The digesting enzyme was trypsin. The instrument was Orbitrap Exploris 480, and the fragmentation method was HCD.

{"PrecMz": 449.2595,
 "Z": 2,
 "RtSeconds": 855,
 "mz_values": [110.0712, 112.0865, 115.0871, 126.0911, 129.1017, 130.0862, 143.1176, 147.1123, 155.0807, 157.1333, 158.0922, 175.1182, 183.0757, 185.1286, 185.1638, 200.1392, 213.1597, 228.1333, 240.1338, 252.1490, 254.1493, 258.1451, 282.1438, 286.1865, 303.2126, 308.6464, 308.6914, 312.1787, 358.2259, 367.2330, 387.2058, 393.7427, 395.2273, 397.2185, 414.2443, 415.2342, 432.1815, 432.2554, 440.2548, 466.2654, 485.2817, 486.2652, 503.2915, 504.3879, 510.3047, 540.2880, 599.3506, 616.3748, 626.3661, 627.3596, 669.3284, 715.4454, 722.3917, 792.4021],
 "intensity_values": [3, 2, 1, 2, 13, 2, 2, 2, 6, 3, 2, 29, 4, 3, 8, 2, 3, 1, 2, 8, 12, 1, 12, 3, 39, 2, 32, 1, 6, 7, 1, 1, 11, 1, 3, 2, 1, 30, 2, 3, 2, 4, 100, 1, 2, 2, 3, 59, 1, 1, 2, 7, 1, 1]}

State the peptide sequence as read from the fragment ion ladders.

Precursor at m/z 449.2595 and 2+, hence neutral mass 896.504 Da.

Beginning at water plus a proton (19.018), read the y ions from the C-terminus:
y1 175.1182: +156.1004 = R
y2 303.2126: +128.0944 = K
y3 432.2554: +129.0428 = E
y4 503.2915: +71.0361 = A
y5 616.3748: +113.0833 = L/I
y6 715.4454: +99.0706 = V
Mass difference, last y ion to MH+: 182.07 = a gap of unknown composition

b series, N-terminal residue first, counted from a proton (1.007):
b ion 183.0757: +182.0684 = a gap of unknown composition
b ion 282.1438: +99.0681 = V
b ion 395.2273: +113.0835 = L/I
b ion 466.2654: +71.0381 = A
Mass difference, last b ion to MH+ minus H2O: 413.24 = a gap of unknown composition

Result: <gap 182.0684>VLAEKR, incomplete where a mass is shown. Any L could be I.

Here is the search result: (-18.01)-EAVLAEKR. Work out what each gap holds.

182.0684 Da is (-18.01)-EA, whose residues add up to 182.069.
Whole peptide: calculated 896.508 Da, measured 896.504.

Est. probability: 90%
Ion assignments:
175.1182,y1
303.2126,y2
432.2554,y3
503.2915,y4
252.1490,y4 2+
616.3748,y5
308.6914,y5 2+
715.4454,y6
358.2259,y6 2+
393.7427,y7 2+
183.0757,b2
282.1438,b3
395.2273,b4
466.2654,b5
158.0922,y1-NH3
286.1865,y2-NH3
414.2443,y3-H2O
485.2817,y4-H2O
486.2652,y4-NH3
599.3506,y5-NH3
155.0807,a2
254.1493,a3
367.2330,a4
440.2548,prec-H2O 2+
157.1333,internal-LA-CO
185.1286,internal-LA
185.1638,internal-VL-CO
213.1597,internal-VL
240.1338,internal-EK-H2O
258.1451,internal-EK
112.0865,R-NH3 immonium